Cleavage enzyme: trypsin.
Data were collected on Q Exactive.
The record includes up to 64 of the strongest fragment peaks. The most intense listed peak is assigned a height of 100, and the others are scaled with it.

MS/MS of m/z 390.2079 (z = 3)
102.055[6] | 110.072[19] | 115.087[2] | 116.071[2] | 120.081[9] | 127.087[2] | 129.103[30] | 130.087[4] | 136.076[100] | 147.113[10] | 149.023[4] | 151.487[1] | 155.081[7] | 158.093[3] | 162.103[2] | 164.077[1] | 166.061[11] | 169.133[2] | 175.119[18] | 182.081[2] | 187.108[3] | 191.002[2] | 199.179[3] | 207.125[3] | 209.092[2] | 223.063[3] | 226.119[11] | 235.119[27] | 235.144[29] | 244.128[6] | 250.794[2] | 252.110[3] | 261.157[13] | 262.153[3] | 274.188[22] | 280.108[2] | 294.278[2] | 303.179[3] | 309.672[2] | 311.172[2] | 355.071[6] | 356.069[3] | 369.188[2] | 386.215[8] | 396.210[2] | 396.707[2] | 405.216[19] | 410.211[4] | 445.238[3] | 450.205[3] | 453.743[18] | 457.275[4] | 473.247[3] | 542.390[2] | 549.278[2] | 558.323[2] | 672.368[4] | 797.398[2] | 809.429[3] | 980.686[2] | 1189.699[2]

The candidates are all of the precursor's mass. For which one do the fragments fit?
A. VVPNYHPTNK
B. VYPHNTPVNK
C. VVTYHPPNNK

Candidate B.

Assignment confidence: 99%
Labelled peaks: imm H 110.072 | y(1)-18 129.103 | y(1)-17 130.087 | imm Y 136.076 | y(1) 147.113 | PH-28 internal 207.125 | PH internal 235.119 | a(2) 235.144 | y(2)-17 244.128 | HN internal 252.110 | y(2) 261.157 | PVN internal 311.172 | y(7)-18(2+) 396.210 | y(7)-17(2+) 396.707 | y(7)(2+) 405.216 | y(8)-17(2+) 445.238 | y(8)(2+) 453.743 | y(4) 457.275 | y(5) 558.323 | y(6) 672.368 | y(7) 809.429